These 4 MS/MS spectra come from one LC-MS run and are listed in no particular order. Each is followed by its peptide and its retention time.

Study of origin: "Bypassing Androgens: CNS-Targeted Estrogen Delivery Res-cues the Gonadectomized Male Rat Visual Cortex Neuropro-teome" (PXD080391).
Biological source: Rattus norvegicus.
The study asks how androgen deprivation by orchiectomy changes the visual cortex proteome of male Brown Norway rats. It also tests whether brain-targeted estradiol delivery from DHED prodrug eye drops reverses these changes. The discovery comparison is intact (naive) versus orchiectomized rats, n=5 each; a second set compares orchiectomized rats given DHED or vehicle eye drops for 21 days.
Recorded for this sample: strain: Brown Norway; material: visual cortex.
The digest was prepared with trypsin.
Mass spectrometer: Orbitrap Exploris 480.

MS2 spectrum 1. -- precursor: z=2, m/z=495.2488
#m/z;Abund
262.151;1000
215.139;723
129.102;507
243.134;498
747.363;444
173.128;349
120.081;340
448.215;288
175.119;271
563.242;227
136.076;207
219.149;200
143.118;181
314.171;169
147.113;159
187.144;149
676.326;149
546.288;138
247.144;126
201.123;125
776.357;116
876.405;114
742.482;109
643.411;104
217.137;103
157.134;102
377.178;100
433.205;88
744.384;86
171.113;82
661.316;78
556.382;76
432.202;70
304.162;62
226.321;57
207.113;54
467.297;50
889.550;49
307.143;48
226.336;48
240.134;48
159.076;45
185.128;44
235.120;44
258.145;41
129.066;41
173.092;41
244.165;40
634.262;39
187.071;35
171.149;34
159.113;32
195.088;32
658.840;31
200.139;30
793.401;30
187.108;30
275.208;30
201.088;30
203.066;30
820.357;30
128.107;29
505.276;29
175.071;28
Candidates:
1. LEALDAN[+0.9840]SR	0.99
Fragment ions: internal AL-CO (157.134), internal DA-CO (159.076), internal EA-CO (173.092), internal N[+0.9840]S-CO (175.071), y1 (175.119), internal AL (185.128), internal DA (187.071), internal EA (201.088), internal N[+0.9840]S (203.066), a2 (215.139), b2 (243.134), y2 (262.151), b3 (314.171), y3 (377.178), y4 (448.215), y5 (563.242), y6 (676.326), y7 (747.363), y8 (876.405)
Recorded at 33.3 min

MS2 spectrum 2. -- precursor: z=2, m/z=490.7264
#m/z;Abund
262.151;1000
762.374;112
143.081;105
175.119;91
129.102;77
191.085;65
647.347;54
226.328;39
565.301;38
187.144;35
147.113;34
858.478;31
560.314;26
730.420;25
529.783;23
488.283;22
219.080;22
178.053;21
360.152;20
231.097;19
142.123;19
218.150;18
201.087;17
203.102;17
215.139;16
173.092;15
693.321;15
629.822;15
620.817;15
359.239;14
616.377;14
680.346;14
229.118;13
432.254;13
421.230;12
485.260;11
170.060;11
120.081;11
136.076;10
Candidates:
1. SMDSGAGSIR	0.99
Fragment ions: y1 (175.119), a2 (191.085), b2 (219.080), y4 (432.254), y6 (560.314), y7 (647.347), y8 (762.374)
Recorded at 24.8 min

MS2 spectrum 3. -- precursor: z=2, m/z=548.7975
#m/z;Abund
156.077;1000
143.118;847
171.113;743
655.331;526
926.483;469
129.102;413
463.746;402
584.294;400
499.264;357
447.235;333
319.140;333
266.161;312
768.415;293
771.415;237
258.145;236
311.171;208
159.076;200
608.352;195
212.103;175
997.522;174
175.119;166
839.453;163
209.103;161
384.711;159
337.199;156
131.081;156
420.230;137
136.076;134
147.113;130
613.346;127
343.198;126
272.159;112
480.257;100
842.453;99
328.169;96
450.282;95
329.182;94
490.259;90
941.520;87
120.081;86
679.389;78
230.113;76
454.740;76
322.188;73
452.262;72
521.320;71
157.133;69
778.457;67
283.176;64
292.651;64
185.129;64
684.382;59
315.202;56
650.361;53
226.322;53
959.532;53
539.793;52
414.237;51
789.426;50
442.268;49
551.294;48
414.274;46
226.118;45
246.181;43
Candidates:
1. VASALAHKYH	0.99
Fragment ions: internal AS-CO (131.081), immonium Y (136.076), a2 (143.118), y1 (156.077), internal AL-CO (157.133), internal AS (159.076), b2 (171.113), internal AL (185.129), internal AH (209.103), internal ASA-H2O (212.103), internal ASA (230.113), b3 (258.145), internal HK (266.161), internal SAL (272.159), b4-H2O (311.171), y2 (319.140), internal LAH (322.188), y5(2+) (328.169), b4 (329.182), internal AHK (337.199), internal ASAL (343.198), y6(2+) (384.711), a5 (414.274), y7(2+) (420.230), b5 (442.268), y3 (447.235), internal LAHK (450.282), y8-H2O(2+) (454.740), y8(2+) (463.746), y9-H2O(2+) (490.259), y9(2+) (499.264), precursor-H2O(2+) (539.793), y4 (584.294), b7 (650.361), y5 (655.331), y6 (768.415), b8 (778.457), y7 (839.453), y8 (926.483), b9 (941.520), y9 (997.522)
Recorded at 40.0 min

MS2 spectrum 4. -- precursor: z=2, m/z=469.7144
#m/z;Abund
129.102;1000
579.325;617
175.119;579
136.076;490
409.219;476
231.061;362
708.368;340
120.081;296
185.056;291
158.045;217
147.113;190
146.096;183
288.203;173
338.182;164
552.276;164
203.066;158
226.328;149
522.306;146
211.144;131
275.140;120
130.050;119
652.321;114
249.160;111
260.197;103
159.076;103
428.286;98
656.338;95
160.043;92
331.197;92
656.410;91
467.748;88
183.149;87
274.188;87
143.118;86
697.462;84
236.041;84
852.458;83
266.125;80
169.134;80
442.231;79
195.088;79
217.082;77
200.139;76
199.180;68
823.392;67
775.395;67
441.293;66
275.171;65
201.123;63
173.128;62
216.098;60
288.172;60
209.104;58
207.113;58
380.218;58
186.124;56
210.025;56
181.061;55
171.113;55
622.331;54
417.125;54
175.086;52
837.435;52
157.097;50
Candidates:
1. N[+0.9840]DEGIAYR	0.99
Fragment ions: immonium Y (136.076), y1 (175.119), a2 (203.066), b2 (231.061), y2 (338.182), y3 (409.219), b4 (417.125), y4 (522.306), y5 (579.325), y6 (708.368), y7 (823.392)
Recorded at 37.1 min